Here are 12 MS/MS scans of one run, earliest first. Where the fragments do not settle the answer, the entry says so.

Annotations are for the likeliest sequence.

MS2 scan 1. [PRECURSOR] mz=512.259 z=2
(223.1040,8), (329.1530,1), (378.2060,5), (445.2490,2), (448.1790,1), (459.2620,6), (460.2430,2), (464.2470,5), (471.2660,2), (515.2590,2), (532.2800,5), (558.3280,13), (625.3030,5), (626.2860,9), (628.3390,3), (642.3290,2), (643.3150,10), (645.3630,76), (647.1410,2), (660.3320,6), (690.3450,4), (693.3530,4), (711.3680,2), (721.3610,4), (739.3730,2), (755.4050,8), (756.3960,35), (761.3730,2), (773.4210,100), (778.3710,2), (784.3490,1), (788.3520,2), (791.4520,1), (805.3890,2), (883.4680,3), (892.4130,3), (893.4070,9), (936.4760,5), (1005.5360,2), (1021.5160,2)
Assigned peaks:
445.2490: y_4
558.3280: y_5
645.3630: y_6
773.4210: y_7
936.4760: y_8
892.4130: b_8
755.4050: y_7-H2O
756.3960: y_7-NH3
448.1790: b_4-H2O
223.1040: a_2
Peptide matches:
1. SYQSIALEL: moderate
Neutral mass: 1022.503 Da

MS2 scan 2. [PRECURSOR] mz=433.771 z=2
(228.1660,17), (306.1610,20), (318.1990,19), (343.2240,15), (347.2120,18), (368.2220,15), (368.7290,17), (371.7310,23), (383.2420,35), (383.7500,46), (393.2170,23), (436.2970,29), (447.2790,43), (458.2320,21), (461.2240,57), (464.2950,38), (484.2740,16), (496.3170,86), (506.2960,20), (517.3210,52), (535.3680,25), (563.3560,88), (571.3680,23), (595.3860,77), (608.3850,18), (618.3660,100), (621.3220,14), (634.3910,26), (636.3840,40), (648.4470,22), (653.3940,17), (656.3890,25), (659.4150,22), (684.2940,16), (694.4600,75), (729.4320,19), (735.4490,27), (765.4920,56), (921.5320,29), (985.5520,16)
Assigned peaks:
368.2220: y_3
496.3170: y_4
595.3860: y_5
694.4600: y_6
765.4920: y_7
383.2420: y_7^2+
636.3840: b_6
735.4490: b_7
618.3660: b_6-H2O
608.3850: a_6
464.2950: int(VVKH)
Peptide matches:
1. TAVVKHVL: very strong
Formula: C40H71N11O10
Source protein: Histone-lysine N-methyltransferase, H3 lysine-36 specific (NSD1, Q96L73)
Protein positions: 854-861
Neutral mass: 865.527 Da

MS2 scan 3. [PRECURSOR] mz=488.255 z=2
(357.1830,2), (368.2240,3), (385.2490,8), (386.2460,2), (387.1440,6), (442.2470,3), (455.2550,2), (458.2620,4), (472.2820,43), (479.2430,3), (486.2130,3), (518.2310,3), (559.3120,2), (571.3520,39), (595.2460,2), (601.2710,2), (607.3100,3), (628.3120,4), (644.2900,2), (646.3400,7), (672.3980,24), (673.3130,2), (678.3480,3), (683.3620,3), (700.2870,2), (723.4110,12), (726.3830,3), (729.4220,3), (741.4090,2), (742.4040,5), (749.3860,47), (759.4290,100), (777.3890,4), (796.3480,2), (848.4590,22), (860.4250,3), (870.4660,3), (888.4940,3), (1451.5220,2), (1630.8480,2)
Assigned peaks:
385.2490: y_3
472.2820: y_4
571.3520: y_5
672.3980: y_6
759.4290: y_7
368.2240: y_3-NH3
455.2550: y_4-NH3
741.4090: y_7-H2O
742.4040: y_7-NH3
870.4660: y_8-H2O
387.1440: b_4-H2O
486.2130: b_5-H2O
479.2430: precursor-H2O^2+
386.2460: y_3 13C
Peptide matches:
1. SESTVSPRL: very strong
Formula: C40H70N12O16
Source protein: SH2 domain-containing adapter protein B (SHB, Q15464)
Protein positions: 312-320
Neutral mass: 974.495 Da

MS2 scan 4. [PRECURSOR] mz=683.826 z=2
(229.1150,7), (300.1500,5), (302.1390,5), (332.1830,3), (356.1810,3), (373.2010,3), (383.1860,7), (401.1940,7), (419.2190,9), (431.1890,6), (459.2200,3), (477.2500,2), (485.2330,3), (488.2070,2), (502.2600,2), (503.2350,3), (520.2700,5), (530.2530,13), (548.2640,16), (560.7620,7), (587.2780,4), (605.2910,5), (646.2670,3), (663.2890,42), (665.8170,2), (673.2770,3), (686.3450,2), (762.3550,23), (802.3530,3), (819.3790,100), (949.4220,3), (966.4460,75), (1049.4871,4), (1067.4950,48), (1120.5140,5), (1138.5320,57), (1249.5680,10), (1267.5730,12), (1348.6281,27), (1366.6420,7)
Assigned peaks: nothing assigned
Peptide matches: no peptide assigned
Neutral mass: 1365.637 Da

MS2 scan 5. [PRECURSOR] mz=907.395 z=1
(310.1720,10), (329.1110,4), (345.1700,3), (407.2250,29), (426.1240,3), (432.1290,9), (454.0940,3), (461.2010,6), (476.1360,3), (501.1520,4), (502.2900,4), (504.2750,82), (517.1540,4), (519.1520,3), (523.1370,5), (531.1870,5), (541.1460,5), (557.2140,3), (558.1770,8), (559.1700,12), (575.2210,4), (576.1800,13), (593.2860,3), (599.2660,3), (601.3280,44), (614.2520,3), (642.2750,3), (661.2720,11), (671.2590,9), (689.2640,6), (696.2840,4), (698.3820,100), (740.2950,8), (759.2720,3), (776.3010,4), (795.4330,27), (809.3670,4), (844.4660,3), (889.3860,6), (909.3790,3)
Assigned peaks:
432.1290: b_4
519.1520: b_5
576.1800: b_6
689.2640: b_7
776.3010: b_8
501.1520: b_5-H2O
558.1770: b_6-H2O
671.2590: b_7-H2O
759.2720: b_8-NH3
661.2720: a_7
889.3860: precursor-H2O
Peptide matches:
1. NDSDSGISL: strong
Formula: C35H58N10O18
Source protein: Nuclear factor erythroid 2-related factor 2 (NFE2L2, Q16236)
Protein positions: 340-348
Neutral mass: 906.388 Da

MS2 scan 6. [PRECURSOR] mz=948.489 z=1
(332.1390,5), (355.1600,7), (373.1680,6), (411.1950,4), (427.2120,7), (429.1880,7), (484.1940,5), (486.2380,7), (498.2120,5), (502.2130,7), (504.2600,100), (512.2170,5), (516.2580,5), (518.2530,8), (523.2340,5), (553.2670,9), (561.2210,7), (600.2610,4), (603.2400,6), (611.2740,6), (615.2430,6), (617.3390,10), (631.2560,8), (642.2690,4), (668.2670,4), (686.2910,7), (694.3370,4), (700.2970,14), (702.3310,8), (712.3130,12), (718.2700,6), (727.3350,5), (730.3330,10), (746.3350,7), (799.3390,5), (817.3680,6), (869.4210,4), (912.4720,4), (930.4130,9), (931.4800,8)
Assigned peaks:
504.2600: y_5
617.3390: y_6
332.1390: b_3
730.3330: b_7
817.3680: b_8
486.2380: y_5-H2O
427.2120: b_4-H2O
611.2740: b_6-H2O
712.3130: b_7-H2O
799.3390: b_8-H2O
373.1680: int(PSTS)
Peptide matches:
1. TETIPSTSL: strong
Formula: C40H69N9O17
Neutral mass: 947.482 Da

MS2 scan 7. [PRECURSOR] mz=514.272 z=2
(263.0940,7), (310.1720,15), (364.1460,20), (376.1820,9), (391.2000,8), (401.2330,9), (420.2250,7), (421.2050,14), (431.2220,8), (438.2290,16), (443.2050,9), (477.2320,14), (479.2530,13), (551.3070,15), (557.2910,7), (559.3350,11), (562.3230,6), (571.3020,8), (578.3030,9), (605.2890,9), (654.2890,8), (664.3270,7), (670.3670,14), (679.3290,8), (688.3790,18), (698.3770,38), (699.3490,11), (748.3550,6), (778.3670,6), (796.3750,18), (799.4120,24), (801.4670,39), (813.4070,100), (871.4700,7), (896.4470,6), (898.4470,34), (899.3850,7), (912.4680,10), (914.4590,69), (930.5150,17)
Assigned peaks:
310.1720: y_2
438.2290: y_3
551.3070: y_4
698.3770: y_5
914.4590: y_7
477.2320: b_4
420.2250: y_3-H2O
421.2050: y_3-NH3
896.4470: y_7-H2O
364.1460: int(ESF)
Peptide matches:
1. LESFLQKY: strong
Formula: C49H74N10O14
Source protein: DNA polymerase nu (POLN, Q7Z5Q5)
Protein positions: 708-715
Neutral mass: 1026.529 Da

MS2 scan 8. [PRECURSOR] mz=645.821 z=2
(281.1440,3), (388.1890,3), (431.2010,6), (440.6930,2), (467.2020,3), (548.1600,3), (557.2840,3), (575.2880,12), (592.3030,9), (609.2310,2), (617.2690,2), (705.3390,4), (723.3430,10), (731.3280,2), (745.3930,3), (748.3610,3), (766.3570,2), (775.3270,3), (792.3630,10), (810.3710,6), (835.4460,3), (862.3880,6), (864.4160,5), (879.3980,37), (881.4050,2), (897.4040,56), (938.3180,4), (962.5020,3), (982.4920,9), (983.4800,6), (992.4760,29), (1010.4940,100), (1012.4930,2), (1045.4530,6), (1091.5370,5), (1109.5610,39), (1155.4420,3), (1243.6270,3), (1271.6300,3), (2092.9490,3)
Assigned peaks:
281.1440: y_2
592.3030: b_5
723.3430: b_6
810.3710: b_7
897.4040: b_8
1010.4940: b_9
1109.5610: b_10
705.3390: b_6-H2O
792.3630: b_7-H2O
879.3980: b_8-H2O
440.6930: b_8-NH3^2+
992.4760: b_9-H2O
1091.5370: b_10-H2O
982.4920: a_9
983.4800: a_9 13C
Peptide matches:
1. KTFSQMSSLVY: very strong
Formula: C58H91N13O18S
Neutral mass: 1289.627 Da

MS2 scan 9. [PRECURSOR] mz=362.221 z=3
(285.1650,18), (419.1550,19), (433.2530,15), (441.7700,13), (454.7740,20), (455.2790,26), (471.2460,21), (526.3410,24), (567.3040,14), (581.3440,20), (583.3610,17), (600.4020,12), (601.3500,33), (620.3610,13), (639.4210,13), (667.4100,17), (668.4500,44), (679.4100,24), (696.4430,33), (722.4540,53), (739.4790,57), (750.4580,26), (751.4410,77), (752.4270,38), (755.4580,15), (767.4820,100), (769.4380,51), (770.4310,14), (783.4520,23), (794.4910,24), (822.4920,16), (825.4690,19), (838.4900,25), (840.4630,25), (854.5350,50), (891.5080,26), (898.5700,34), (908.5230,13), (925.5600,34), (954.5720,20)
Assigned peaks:
898.5700: y_8
471.2460: b_3
769.4380: b_6
441.7700: b_7^2+
567.3040: b_4-NH3
751.4410: b_6-H2O
752.4270: b_6-NH3
433.2530: b_7-NH3^2+
526.3410: int(QRLK)
770.4310: b_6 13C
Peptide matches:
1. WQRLKGLAL: moderate
Neutral mass: 1083.641 Da

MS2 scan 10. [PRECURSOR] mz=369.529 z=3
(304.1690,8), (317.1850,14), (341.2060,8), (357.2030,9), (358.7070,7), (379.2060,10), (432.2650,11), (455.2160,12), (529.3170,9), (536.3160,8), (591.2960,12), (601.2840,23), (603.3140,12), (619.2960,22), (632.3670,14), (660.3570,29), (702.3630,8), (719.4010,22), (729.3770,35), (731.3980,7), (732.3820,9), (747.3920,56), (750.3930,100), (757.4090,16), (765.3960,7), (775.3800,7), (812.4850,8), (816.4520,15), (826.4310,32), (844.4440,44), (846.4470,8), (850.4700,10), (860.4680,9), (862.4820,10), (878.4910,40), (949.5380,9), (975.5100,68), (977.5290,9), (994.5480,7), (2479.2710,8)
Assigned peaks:
603.3140: y_5
750.3930: y_6
878.4910: y_7
357.2030: b_3
660.3570: b_5
975.5100: b_8
732.3820: y_6-H2O
860.4680: y_7-H2O
632.3670: a_5
432.2650: int(KFR)
529.3170: int(PKFR)
757.4090: int(PKFRMP)
Peptide matches:
1. MPKFRMPSL: strong
Formula: C50H83N13O11S2
Source protein: Protein AHNAK2 (AHNAK2, Q8IVF2)
Protein positions: 5192-5200
Neutral mass: 1105.565 Da

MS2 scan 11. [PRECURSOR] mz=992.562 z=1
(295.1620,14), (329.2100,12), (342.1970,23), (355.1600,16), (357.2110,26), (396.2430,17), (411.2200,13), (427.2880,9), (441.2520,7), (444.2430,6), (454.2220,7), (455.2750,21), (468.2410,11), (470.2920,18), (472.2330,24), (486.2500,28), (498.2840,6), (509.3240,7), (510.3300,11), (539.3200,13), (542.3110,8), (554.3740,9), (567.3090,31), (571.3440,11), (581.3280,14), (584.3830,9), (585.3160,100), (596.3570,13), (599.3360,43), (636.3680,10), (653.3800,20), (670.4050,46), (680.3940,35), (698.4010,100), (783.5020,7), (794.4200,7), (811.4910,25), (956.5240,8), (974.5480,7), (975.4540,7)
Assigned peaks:
295.1620: y_2
342.1970: b_3
455.2750: b_4
542.3110: b_5
599.3360: b_6
698.4010: b_7
811.4910: b_8
581.3280: b_6-H2O
680.3940: b_7-H2O
427.2880: a_4
571.3440: a_6
670.4050: a_7
974.5480: precursor-H2O
357.2110: int(ISGV)
Peptide matches:
1. LLDISGVLY: strong
Formula: C47H77N9O14
Source protein: Phospholysine phosphohistidine inorganic pyrophosphate phosphatase (LHPP, Q9H008)
Protein positions: 15-23
Neutral mass: 991.555 Da

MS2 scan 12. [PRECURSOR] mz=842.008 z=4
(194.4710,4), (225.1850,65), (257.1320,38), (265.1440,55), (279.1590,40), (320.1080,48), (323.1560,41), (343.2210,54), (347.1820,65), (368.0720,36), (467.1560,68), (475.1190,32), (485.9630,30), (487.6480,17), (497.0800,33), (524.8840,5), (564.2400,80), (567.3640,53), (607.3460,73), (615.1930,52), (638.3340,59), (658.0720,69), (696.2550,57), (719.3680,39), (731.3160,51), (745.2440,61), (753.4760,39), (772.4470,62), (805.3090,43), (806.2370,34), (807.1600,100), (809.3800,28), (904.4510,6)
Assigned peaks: nothing assigned
Peptide matches: no confident match
Neutral mass: 3364.003 Da

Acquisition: Species of origin: Homo sapiens. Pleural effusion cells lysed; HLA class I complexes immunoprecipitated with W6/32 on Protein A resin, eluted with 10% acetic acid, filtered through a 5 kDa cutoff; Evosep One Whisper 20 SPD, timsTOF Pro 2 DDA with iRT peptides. Conditions of this sample: material: pleural effusion cells; clinical group: epithelioid malignant pleural mesothelioma; extract: HLA class I peptides (W6/32 immunoprecipitation). The peptides went into the measurement without being digested by a protease. For these measurements the instrument was Bruker Daltonics timsTOF series.